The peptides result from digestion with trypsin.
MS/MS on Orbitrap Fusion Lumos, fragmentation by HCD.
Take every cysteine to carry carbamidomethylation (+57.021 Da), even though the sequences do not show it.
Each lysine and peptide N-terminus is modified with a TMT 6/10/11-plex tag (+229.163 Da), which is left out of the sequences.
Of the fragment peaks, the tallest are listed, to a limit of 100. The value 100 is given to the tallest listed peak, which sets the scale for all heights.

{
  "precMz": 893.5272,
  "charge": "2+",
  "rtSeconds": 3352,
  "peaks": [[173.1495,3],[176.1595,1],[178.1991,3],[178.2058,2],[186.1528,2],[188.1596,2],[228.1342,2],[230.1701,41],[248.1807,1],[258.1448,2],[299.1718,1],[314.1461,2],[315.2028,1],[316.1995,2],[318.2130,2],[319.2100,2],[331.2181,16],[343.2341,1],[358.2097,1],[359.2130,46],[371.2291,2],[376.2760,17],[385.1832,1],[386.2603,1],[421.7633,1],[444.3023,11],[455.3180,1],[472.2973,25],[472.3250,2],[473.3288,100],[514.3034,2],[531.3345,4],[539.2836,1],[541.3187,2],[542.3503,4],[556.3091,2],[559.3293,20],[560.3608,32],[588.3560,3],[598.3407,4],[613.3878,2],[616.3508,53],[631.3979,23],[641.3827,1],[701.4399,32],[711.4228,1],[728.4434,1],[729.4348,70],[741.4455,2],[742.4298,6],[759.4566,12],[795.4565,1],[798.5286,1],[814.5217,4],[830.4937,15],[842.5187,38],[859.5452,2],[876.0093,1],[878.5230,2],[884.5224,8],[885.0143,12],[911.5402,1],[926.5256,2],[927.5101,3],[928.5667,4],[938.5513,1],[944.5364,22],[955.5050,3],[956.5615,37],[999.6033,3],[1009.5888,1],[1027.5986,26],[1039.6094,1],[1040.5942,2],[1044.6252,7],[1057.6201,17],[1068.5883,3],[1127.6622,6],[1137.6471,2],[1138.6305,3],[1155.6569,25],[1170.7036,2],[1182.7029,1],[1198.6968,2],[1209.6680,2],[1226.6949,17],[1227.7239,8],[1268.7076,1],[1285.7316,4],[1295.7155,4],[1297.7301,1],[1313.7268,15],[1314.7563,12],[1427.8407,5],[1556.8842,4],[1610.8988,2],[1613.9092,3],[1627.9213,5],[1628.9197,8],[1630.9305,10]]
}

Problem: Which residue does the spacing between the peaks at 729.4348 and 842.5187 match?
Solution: The gap equals 113.0839 and corresponds to leucine or isoleucine (L/I), which has a residue mass of 113.0841.

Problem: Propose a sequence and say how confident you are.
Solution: EISGIINAQASPK
Reliability: near certain, 99%

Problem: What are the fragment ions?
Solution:
ion	m/z
y(1)	376.2760
y(2)	473.3288
y(3)	560.3608
y(4)	631.3979
y(5)	759.4566
y(6)	830.4937
y(7)	944.5364
y(8)	1057.6201
y(9)	1170.7036
y(10)	1227.7239
y(11)	1314.7563
y(12)	1427.8407
b(1)	359.2130
b(2)	472.2973
b(3)	559.3293
b(4)	616.3508
b(5)	729.4348
b(6)	842.5187
b(7)	956.5615
b(8)	1027.5986
b(9)	1155.6569
b(10)	1226.6949
b(11)	1313.7268
y(2)-H2O	455.3180
y(3)-H2O	542.3503
y(4)-H2O	613.3878
y(5)-H2O	741.4455
y(5)-NH3	742.4298
y(7)-H2O	926.5256
y(7)-NH3	927.5101
y(8)-H2O	1039.6094
y(8)-NH3	1040.5942
y(11)-NH3	1297.7301
b(3)-H2O	541.3187
b(4)-H2O	598.3407
b(5)-H2O	711.4228
b(7)-H2O	938.5513
b(8)-H2O	1009.5888
b(9)-H2O	1137.6471
b(9)-NH3	1138.6305
b(10)-NH3	1209.6680
b(11)-H2O	1295.7155
a(1)	331.2181
a(2)	444.3023
a(3)	531.3345
a(4)	588.3560
a(5)	701.4399
a(6)	814.5217
a(7)	928.5667
a(8)	999.6033
a(9)	1127.6622
a(10)	1198.6968
a(11)	1285.7316
precursor-H2O²⁺	884.5224
precursor-NH3²⁺	885.0143
internal IN	228.1342
internal ISG	258.1448
internal INA	299.1718
internal NAQ	314.1461
internal ISGI	371.2291
internal NAQA	385.1832
whole tag	230.1701

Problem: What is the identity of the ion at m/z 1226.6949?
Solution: m/z: 1226.6949 | Ion: b(10) | Description: the first 10 residues (EISGIINAQA), charge 1+

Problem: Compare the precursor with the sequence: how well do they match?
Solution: Theory gives m/z 893.5274; the error is then -0.2 ppm.